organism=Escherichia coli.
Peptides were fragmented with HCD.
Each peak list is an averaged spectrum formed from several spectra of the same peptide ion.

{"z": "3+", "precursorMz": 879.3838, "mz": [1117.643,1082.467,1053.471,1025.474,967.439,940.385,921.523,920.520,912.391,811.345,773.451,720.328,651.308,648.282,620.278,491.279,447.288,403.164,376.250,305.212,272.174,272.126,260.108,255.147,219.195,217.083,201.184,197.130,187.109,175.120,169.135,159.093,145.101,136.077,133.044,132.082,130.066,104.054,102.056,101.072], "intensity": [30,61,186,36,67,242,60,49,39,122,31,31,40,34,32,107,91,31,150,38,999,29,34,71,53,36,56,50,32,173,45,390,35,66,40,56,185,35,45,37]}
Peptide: [+304.2054]-ADC[+57.0215]C[+57.0215]EIWTDVDGVYTC[+57.0215]DPR (confident)
Molecular formula: C103[13C]7H166N29[15N]O39S3; Theoretical neutral mass: 2635.1296 Da; Matched intensity: 76%; Backbone bonds with an ion: 11 of 18; Protein match: Bifunctional aspartokinase/homoserine dehydrogenase 1 (thrA, P00561); Position in protein: 220-238; Order not fixed by the main ion series: W7-V10, G12-Y14, T15-D17
Fragment annotation: 175.120 is y1 +R | 272.174 is y2 +P | 648.282 is y5 +TC[+57.0215]D | 967.439 is y8 +GVY | 1082.467 is y9 +D | 376.250 is b1 +[+304.2054]-A | 491.279 is b2 +D | 651.308 is b3 +C[+57.0215] | 811.345 is b4 +C[+57.0215] | 940.385 is b5 +E | 1053.471 is b6 +I | 255.147 is y2-NH3 | 912.391 is a5 | 1025.474 is a6 | 217.083 is internal TD | 272.126 is internal VDG | 403.164 is internal C[+57.0215]EI | 102.056 is Imm-E | 133.044 is Imm-C(cam) | 136.077 is Imm-Y | 159.093 is Imm-W | 305.212 is tag ion